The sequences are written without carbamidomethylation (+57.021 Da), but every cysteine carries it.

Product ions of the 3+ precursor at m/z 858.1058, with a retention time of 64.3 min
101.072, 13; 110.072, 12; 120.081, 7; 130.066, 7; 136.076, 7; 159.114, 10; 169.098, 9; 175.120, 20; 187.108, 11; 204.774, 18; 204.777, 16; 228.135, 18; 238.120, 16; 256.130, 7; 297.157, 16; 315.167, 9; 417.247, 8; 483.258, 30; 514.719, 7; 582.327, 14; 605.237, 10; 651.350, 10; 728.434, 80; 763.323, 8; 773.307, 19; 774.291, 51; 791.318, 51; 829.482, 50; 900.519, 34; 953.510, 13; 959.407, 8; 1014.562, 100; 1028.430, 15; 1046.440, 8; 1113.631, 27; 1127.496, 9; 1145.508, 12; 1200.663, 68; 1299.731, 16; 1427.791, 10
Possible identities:
1) QM[Oxidation]NTNWPASVQVSVNATPLTIER (99%)
Elemental formula: C110H178N32O37S
Theoretical neutral mass: 2571.2751 Da
Precursor error: +7.9 ppm
Explained intensity: 89%
Bonds covered: 14 of 22
Observed mass: 2571.296 Da
Interpreted peaks: y1 175.120, y3 417.247, y6 728.434, y7 829.482, y8 900.519, y9 1014.562, y10 1113.631, y11 1200.663, y12 1299.731, y13 1427.791, b5 605.237, b6 791.318, b8 959.407, b9 1046.440, b10 1145.508, b6-H2O 773.307, b6-NH3 774.291, b9-H2O 1028.430, b10-H2O 1127.496, a1 101.072, a6 763.323, internal SV-CO 159.114, internal PA 169.098, internal SV 187.108, internal VQ 228.135, internal PAS-H2O 238.120, internal PAS 256.130, internal SVQ-H2O 297.157, internal SVQ 315.167, internal PASVQ 483.258, internal PASVQV 582.327

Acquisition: The specimen is from Homo sapiens. Recorded for this sample: strain: U2OS; material: cells; method: Q Exactive HF; fraction: F3. Proteins were digested with trypsin. Dissociation method: HCD.